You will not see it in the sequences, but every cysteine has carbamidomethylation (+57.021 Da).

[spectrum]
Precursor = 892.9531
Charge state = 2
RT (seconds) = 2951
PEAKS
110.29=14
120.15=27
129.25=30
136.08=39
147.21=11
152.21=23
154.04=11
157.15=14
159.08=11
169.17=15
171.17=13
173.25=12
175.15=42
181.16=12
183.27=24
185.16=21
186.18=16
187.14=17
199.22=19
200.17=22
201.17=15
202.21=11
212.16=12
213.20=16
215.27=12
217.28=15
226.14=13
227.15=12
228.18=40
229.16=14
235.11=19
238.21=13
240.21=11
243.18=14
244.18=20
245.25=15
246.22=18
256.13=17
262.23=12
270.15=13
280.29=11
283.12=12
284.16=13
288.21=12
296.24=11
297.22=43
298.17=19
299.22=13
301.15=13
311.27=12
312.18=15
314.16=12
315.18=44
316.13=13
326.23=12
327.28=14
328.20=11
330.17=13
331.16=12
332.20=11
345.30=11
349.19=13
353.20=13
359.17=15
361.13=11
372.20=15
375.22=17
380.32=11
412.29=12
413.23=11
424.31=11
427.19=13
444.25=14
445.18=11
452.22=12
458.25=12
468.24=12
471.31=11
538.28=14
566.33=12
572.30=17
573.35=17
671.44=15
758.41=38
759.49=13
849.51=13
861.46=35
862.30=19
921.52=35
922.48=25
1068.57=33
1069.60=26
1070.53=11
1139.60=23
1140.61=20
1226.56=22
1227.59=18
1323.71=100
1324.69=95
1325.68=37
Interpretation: LNSM[Oxidation]PSAFYSVNLVAR
Estimated confidence: 99%
Mods: oxidation on M4; Molecular formula: C79H125N21O24S; Calculated mass: 1783.8927 Da; Error: -0.6 ppm; Cleavages seen: 14 of 15; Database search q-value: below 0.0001; Taxon: Escherichia coli
Peak annotations: 1323.71 (y12) | 1324.69 (y12 iso1) | 315.18 (b3) | 297.22 (b3-H2O) | 175.15 (y1) | 228.18 (b2) | 136.08 (immonium Y) | 758.41 (y7) | 921.52 (y8) | 1068.57 (y9) | 120.15 (immonium F) | 1069.60 (y9 iso1) | 922.48 (y8 iso1) | 1139.60 (y10) | 1226.56 (y11) | 200.17 (a2) | 1140.61 (y10 iso1) | 246.22 (y2) | 1227.59 (y11 iso1) | 572.30 (y5) | 671.44 (y6) | 444.25 (b4-H2O) | 157.15 (y1-H2O) | 759.49 (y7 iso1) | 458.25 (y4) | 345.30 (y3)

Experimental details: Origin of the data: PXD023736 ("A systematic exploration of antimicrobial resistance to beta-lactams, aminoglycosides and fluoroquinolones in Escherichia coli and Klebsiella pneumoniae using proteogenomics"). The sample material stems from Escherichia coli. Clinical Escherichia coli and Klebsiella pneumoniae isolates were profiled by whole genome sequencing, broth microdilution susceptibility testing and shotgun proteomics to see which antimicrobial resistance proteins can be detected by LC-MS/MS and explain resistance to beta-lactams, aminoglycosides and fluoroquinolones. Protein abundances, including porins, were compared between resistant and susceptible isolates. Sample details: material: cell pellet; medium: Mueller-Hinton II broth; time: overnight culture. The digesting enzyme was trypsin. Setup: Orbitrap Fusion Lumos, HCD. The fragment scans are low resolution (about ±0.5 m/z).